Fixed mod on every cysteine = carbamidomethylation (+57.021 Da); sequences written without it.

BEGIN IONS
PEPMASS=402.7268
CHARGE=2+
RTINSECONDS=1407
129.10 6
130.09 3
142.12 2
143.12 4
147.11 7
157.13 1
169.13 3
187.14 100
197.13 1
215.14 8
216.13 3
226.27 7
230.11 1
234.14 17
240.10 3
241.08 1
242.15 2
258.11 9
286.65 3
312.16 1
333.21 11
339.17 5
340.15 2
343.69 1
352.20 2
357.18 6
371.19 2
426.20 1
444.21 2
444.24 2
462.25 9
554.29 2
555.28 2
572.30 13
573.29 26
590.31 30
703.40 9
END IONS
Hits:
#1 TLQEVSK (0.99)
PTMs: none; Formula: C34H61N9O13; Calculated mass: 803.4389 Da; Precursor error: +0.2 ppm; Share of listed intensity explained: 91%; Backbone bonds with an ion: 6 of 6; Neutral mass: 803.439 Da; Residues whose order the peaks leave open: none
Peak annotations: 129.10 = y1-H2O, 130.09 = y1-NH3, 147.11 = y1, 187.14 = a2, 197.13 = b2-H2O, 215.14 = b2, 216.13 = y2-H2O, 230.11 = QE-CO internal, 234.14 = y2, 240.10 = QE-H2O internal, 242.15 = LQ internal, 258.11 = QE internal, 286.65 = y5-H2O 2+, 333.21 = y3, 339.17 = QEV-H2O internal, 343.69 = y6-NH3 2+, 352.20 = y6 2+, 357.18 = QEV internal, 371.19 = LQE internal, 444.21 = QEVS internal, 444.24 = y4-H2O, 462.25 = y4, 572.30 = y5-H2O, 573.29 = y5-NH3, 590.31 = y5, 703.40 = y6

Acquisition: Species listed for the study: Synechocystis sp. PCC 6803 and Chlamydomonas reinhardtii. Experimental condition: extract: co-immunoprecipitation eluate, in-gel trypsin digest. The digest was prepared with trypsin. Fragmentation technique: HCD.